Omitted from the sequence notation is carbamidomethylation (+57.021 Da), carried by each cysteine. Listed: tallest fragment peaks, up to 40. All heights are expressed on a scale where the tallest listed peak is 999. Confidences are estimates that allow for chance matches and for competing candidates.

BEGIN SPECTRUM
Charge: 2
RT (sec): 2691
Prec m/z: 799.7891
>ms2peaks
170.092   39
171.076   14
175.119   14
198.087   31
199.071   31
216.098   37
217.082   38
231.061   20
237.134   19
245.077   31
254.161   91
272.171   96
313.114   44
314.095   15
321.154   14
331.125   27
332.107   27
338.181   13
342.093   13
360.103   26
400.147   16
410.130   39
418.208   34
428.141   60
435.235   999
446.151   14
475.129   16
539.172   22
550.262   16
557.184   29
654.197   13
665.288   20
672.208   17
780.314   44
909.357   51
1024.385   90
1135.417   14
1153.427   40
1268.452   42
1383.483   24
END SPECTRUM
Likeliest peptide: GGTDDEDEDDDPRY
How sure: firm, 99%
Could also be: none found
Modifications: none | Precursor error: -1.0 ppm | Share of listed intensity explained: 87% | Cleavages seen: 10 of 13 | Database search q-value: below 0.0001 | Protein match: Cytoplasmic protein (SPO3566, Q5LMJ7) | Neutral mass: 1597.564 Da
Fragment ions: y2+ 338.181; y3+ 435.235; y4+ 550.262; y5+ 665.288; y6+ 780.314; y7+ 909.357; y8+ 1024.385; y9+ 1153.427; y10+ 1268.452; y11+ 1383.483; b3+ 216.098; b4+ 331.125; b5+ 446.151; y2-NH3+ 321.154; y3-NH3+ 418.208; y9-H2O+ 1135.417; b3-H2O+ 198.087; b4-H2O+ 313.114; b5-H2O+ 428.141; b6-H2O+ 557.184; b7-H2O+ 672.208; internal-TD-H2O 199.071; internal-TD 217.082; internal-DD 231.061; internal-DE 245.077; internal-PR 254.161; internal-TDD 332.107; internal-DDE-H2O 342.093; internal-DDE 360.103; internal-DDED 475.129

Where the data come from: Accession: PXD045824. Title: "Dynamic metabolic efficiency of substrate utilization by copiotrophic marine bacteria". Organisms in this study: Alteromonas macleodii and Ruegeria pomeroyi DSS-3. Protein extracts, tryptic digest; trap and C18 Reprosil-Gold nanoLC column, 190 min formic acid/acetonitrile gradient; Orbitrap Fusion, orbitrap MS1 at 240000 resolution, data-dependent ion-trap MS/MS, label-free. The sample: strain: DSS-3; material: cells; medium: glucose + acetate. The digest was prepared with trypsin. For these measurements the instrument was Orbitrap Fusion.